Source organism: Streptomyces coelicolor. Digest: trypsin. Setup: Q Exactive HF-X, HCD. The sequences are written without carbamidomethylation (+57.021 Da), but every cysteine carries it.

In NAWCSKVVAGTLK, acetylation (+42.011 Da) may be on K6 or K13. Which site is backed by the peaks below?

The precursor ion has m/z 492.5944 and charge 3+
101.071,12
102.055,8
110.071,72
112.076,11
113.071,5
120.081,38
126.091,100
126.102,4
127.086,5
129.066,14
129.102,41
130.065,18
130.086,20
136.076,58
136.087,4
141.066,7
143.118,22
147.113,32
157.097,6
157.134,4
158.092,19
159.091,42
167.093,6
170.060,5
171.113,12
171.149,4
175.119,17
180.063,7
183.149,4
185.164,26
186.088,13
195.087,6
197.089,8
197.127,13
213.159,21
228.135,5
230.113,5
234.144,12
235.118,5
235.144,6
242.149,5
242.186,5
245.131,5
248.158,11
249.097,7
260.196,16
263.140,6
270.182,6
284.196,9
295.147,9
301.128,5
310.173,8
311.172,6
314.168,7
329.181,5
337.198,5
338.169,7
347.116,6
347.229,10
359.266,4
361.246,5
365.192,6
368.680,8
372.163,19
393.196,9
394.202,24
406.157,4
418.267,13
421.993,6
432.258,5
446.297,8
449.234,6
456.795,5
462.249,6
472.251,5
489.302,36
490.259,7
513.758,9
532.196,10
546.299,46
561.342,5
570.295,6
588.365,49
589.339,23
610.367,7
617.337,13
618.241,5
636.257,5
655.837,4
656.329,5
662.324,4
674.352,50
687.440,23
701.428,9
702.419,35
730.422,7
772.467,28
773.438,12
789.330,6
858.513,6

The peptide is NAWCSK[Acetyl]VVAGTLK; the site is K6. There is a fit between y1 at 147.113, y5 at 489.302 and y6 at 588.365 and K6, and none between y1 at 147.113, y5 at 489.302 and y6 at 588.365 and K13.

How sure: 99%
Peak identities:
  126.091 K(ac)-NH3 immonium
  129.102 y1-H2O
  130.086 y1-NH3
  143.118 K(ac) immonium
  147.113 y1
  158.092 a2
  159.091 W immonium
  186.088 b2
  228.135 int VAG
  230.113 int AGT
  242.186 y2-H2O
  260.196 y2
  270.182 int VVA
  329.181 int VAGT
  361.246 y3
  372.163 b3
  418.267 y4
  489.302 y5
  532.196 b4
  588.365 y6
  656.329 b12-H2O++
  687.440 y7
  789.330 b6